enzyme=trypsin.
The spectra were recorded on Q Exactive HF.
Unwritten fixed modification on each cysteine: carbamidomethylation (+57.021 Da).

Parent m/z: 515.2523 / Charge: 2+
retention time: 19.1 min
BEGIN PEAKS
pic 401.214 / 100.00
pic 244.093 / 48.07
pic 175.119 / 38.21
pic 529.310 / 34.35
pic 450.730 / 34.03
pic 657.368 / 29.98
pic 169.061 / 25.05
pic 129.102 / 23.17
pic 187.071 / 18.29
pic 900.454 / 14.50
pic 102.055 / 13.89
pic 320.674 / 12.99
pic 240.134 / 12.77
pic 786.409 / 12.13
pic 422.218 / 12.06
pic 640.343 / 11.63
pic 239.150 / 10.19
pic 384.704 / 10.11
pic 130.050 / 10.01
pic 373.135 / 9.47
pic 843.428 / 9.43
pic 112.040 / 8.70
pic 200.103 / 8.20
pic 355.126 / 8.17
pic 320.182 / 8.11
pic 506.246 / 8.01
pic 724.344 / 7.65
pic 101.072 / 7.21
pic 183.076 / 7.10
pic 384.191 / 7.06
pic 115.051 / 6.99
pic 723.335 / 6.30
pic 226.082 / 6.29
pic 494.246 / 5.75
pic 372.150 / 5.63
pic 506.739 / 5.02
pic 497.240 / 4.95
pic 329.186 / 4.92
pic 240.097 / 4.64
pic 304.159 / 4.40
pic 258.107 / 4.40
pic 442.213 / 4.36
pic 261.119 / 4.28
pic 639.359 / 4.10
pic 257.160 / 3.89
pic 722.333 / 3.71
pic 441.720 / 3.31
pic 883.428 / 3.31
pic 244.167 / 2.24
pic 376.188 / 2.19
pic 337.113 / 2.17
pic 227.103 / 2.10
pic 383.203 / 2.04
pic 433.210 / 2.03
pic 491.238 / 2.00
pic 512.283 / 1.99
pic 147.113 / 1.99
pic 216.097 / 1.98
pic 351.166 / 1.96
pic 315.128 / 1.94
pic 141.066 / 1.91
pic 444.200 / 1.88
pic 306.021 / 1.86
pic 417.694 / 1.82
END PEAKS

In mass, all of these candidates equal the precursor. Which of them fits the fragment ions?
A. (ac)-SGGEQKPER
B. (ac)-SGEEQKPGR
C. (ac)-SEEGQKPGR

Choice A ((ac)-SGGEQKPER).

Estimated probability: 99%
Marked peaks: 101.072 [Q immonium]; 102.055 [a1]; 115.051 [internal GG]; 130.050 [b1]; 169.061 [b2-H2O]; 175.119 [y1]; 187.071 [b2]; 216.097 [a3]; 226.082 [b3-H2O]; 227.103 [internal PE]; 240.097 [internal EQ-H2O]; 244.093 [b3]; 257.160 [internal QK]; 258.107 [internal EQ]; 304.159 [y2]; 315.128 [internal GEQ]; 320.182 [y5-H2O++]; 320.674 [y5-NH3++]; 329.186 [y5++]; 355.126 [b4-H2O]; 372.150 [internal GGEQ]; 373.135 [b4]; 383.203 [y3-H2O]; 384.191 [y3-NH3]; 384.704 [y6-H2O++]; 401.214 [y3]; 422.218 [y7++]; 442.213 [y8-NH3++]; 450.730 [y8++]; 506.246 [prec-H2O++]; 506.739 [prec-NH3++]; 512.283 [y4-NH3]; 529.310 [y4]; 639.359 [y5-H2O]; 640.343 [y5-NH3]; 657.368 [y5]; 786.409 [y6]; 843.428 [y7]; 883.428 [y8-NH3]; 900.454 [y8]